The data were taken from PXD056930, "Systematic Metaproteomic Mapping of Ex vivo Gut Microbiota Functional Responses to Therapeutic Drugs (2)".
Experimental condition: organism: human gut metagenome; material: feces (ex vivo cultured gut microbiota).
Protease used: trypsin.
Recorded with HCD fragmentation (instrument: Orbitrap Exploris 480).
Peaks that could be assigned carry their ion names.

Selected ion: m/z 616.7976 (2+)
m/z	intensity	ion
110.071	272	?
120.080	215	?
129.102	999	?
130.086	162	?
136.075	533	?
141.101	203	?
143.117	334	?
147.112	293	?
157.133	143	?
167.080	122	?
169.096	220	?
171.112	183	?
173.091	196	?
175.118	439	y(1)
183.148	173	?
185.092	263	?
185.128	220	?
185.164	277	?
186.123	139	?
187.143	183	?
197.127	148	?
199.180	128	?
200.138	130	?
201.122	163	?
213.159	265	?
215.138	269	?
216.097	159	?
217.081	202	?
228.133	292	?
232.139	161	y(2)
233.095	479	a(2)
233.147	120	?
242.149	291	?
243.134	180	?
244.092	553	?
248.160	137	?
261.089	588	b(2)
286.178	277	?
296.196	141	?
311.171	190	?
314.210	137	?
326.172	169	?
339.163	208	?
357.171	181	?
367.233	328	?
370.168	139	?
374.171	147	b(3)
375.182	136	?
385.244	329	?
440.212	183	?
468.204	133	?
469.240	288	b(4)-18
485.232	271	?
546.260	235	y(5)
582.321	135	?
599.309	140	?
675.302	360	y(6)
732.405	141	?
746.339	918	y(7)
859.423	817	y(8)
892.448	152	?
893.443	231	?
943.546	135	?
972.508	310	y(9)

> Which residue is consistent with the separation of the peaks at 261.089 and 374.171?
A gap of 113.082 fits leucine or isoleucine (L/I), residue mass 113.084.

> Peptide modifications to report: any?
No, none.

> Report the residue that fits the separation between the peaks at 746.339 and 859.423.
Difference 113.084, in line with leucine or isoleucine (L/I) (residue mass 113.084).

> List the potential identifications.
EMILAENAEGR - very high

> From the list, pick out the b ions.
b2 and b3.

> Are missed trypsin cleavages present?
None.

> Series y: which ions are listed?
y1, y2, y5, y6, y7, y8 and y9.

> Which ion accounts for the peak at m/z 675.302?
At m/z 675.302: y(6), corresponding to the last 6 residues (ENAEGR), charge 1+.